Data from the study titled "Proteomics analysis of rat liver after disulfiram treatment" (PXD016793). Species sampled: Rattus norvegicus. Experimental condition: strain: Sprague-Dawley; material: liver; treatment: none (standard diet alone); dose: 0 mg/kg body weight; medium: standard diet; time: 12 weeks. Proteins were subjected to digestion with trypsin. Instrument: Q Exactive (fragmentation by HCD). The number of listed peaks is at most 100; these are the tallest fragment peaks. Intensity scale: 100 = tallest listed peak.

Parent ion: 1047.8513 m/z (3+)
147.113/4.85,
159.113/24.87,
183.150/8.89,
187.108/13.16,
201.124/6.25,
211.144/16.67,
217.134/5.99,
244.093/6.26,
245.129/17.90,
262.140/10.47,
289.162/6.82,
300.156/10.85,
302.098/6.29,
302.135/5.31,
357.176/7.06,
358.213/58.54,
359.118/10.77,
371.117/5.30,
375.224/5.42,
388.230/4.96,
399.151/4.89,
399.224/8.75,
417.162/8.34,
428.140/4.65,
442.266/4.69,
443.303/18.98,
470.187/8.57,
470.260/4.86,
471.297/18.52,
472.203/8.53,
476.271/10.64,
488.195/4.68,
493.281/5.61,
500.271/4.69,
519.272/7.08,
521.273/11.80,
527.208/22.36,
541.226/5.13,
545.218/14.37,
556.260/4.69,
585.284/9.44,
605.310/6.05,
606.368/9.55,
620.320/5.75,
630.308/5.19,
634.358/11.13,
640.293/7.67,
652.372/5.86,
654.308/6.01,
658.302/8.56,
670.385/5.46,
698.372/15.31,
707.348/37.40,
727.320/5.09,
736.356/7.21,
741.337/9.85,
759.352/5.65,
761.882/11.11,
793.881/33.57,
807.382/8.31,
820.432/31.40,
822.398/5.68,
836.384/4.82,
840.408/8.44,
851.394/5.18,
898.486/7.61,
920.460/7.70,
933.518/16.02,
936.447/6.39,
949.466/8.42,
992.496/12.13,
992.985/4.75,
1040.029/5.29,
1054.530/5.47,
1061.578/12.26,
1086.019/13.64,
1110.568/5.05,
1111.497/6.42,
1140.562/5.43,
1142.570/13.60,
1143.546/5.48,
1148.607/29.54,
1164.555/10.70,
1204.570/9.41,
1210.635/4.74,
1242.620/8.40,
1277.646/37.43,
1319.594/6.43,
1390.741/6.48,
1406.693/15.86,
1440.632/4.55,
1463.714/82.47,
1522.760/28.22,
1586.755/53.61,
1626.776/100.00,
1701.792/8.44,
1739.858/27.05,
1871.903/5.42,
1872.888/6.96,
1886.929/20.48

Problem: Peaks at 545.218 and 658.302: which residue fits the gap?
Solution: The gap comes to 113.084. The residue that fits is leucine or isoleucine (L/I), residue mass 113.084.

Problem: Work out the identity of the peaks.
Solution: y1 at 147.11, a2 at 159.11, b2 at 187.11, DAG internal at 244.09, y2 at 262.14, IGE internal at 300.16, DDA internal at 302.10, b3 at 302.14, DAGI internal at 357.18, DDAG internal at 359.12, y3 at 375.22, b4-H2O at 399.15, VIGE internal at 399.22, b4 at 417.16, b5-H2O at 470.19, y4 at 476.27, b5 at 488.20, b6-H2O at 527.21, b6 at 545.22, y5 at 605.31, a7 at 630.31, b7-H2O at 640.29, b7 at 658.30, y6 at 736.36, b8-H2O at 741.34, b8 at 759.35, y14-CH4SO²⁺ at 761.88, y14²⁺ at 793.88, y7 at 807.38, b9-H2O at 840.41, y15²⁺ at 851.39, y17²⁺ at 936.45, y18²⁺ at 992.99, y20²⁺ at 1086.02, y21-CH4SO²⁺ at 1110.57, y21²⁺ at 1142.57, y10 at 1204.57, y23²⁺ at 1242.62, y11 at 1319.59, y14-CH4SO at 1522.76, y14 at 1586.76, y15 at 1701.79, y17 at 1871.90

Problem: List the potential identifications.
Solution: SVDDAGITVIGELGLDPGLDHM[Oxidation]LAMETIDK
Match probability: 99%

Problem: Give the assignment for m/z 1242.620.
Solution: The peak at m/z 1242.620 is the ion y23²⁺, which here means the last 23 residues (TVIGELGLDPGLDHMLAMETIDK), charge 2+.